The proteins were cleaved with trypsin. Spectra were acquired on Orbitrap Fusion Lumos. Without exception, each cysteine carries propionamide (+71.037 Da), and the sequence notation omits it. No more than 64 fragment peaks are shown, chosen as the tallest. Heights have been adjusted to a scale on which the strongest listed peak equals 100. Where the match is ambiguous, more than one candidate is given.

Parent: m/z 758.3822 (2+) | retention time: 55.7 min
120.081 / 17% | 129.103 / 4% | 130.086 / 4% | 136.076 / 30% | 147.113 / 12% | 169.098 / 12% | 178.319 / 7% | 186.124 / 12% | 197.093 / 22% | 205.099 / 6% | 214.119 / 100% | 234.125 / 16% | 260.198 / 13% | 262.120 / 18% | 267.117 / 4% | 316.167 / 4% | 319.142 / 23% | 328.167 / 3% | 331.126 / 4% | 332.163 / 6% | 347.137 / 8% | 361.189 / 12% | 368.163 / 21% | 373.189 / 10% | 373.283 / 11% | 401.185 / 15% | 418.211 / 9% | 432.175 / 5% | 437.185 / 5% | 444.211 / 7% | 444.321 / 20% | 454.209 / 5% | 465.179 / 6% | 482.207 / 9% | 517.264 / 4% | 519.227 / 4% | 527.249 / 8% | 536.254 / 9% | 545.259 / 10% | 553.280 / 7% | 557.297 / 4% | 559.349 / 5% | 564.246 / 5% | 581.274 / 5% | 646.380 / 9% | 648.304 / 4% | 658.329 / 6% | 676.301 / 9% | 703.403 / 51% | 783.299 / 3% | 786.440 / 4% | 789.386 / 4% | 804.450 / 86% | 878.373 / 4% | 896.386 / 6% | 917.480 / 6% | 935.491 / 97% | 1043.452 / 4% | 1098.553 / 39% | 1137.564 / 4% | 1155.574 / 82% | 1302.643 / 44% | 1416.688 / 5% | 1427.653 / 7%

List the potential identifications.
{"VNFGYMTGSDALIK": "99%"}

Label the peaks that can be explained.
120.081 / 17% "Imm-F" | 129.103 / 4% "y1-H2O" | 130.086 / 4% "y1-NH3" | 136.076 / 30% "Imm-Y" | 147.113 / 12% "y1" | 169.098 / 12% "n/a" | 178.319 / 7% "n/a" | 186.124 / 12% "a2" | 197.093 / 22% "b2-NH3" | 205.099 / 6% "internal FG" | 214.119 / 100% "b2" | 234.125 / 16% "internal NF-CO" | 260.198 / 13% "y2" | 262.120 / 18% "internal NF" | 267.117 / 4% "n/a" | 316.167 / 4% "n/a" | 319.142 / 23% "internal NFG" | 328.167 / 3% "n/a" | 331.126 / 4% "internal GSDA" | 332.163 / 6% "n/a" | 347.137 / 8% "n/a" | 361.189 / 12% "b3" | 368.163 / 21% "internal FGY" | 373.189 / 10% "n/a" | 373.283 / 11% "y3" | 401.185 / 15% "b4-NH3" | 418.211 / 9% "b4" | 432.175 / 5% "n/a" | 437.185 / 5% "n/a" | 444.211 / 7% "n/a" | 444.321 / 20% "y4" | 454.209 / 5% "n/a" | 465.179 / 6% "n/a" | 482.207 / 9% "internal NFGY" | 517.264 / 4% "n/a" | 519.227 / 4% "n/a" | 527.249 / 8% "n/a" | 536.254 / 9% "n/a" | 545.259 / 10% "n/a" | 553.280 / 7% "a5" | 557.297 / 4% "n/a" | 559.349 / 5% "y5" | 564.246 / 5% "b5-NH3" | 581.274 / 5% "b5" | 646.380 / 9% "y6" | 648.304 / 4% "n/a" | 658.329 / 6% "n/a" | 676.301 / 9% "n/a" | 703.403 / 51% "y7" | 783.299 / 3% "n/a" | 786.440 / 4% "y8-H2O" | 789.386 / 4% "n/a" | 804.450 / 86% "y8" | 878.373 / 4% "n/a" | 896.386 / 6% "n/a" | 917.480 / 6% "y9-H2O" | 935.491 / 97% "y9" | 1043.452 / 4% "n/a" | 1098.553 / 39% "y10" | 1137.564 / 4% "y11-H2O" | 1155.574 / 82% "y11" | 1302.643 / 44% "y12" | 1416.688 / 5% "y13" | 1427.653 / 7% "n/a"

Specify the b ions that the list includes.
b2, b3, b4 and b5.